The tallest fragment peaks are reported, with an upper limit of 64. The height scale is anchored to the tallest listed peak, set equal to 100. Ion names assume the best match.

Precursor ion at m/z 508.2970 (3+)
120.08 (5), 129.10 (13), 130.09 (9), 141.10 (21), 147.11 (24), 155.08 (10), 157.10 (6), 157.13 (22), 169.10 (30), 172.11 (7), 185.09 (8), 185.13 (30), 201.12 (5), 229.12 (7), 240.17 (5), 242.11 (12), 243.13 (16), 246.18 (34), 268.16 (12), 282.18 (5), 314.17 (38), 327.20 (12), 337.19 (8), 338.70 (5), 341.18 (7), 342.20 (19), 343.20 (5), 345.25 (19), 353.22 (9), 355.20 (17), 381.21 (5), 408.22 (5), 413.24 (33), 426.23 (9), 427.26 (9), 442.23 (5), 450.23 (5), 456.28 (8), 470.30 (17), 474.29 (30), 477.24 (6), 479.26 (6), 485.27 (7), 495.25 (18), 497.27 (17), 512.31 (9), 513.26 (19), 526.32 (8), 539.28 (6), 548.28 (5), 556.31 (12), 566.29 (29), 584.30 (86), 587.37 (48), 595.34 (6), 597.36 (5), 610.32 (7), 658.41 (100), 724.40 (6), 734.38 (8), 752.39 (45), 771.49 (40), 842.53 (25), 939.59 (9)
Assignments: 658.41 is y6; 584.30 is b7; 587.37 is y5; 752.39 is b9; 771.49 is y7; 314.17 is internal ALE; 246.18 is y2; 413.24 is internal ALEV; 185.13 is internal AI; 169.10 is internal AP; 474.29 is y4; 566.29 is b7-H2O; 842.53 is y8; 147.11 is y1; 157.13 is internal AI-CO; 141.10 is internal AP-CO; 513.26 is b6; 345.25 is y3; 342.20 is internal LEV; 495.25 is b6-H2O; 470.30 is y9++; 355.20 is b4; 497.27 is internal PGLSAA; 243.13 is internal LE; 129.10 is y1-H2O; 242.11 is b3; 327.20 is a4; 268.16 is internal PGL; 556.31 is a7; 155.08 is internal PG; 939.59 is y9; 353.22 is internal APAI; 426.23 is internal PGLSA; 130.09 is y1-NH3; 427.26 is internal IALE; 734.38 is b9-H2O; 185.09 is b2; 337.19 is b4-H2O; 456.28 is y4-H2O; 229.12 is internal EV; 485.27 is a6; 724.40 is a9; 157.10 is a2; 595.34 is internal PAIALE; 442.23 is b5; 201.12 is internal LS; 282.18 is internal PAI
Peptide call: SPGLSAAPAIALEVVK
Probability: 0.99
Also possible: none close
Modifications: none
Molecular formula: C69H119N17O21
Calculated monoisotopic mass: 1521.8766 Da
Error: -4.9 ppm
Intensity explained: 91%
Cleavages seen: 14 of 15

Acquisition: The proteins had been digested by trypsin. Data were collected with HCD fragmentation on Orbitrap Exploris 480.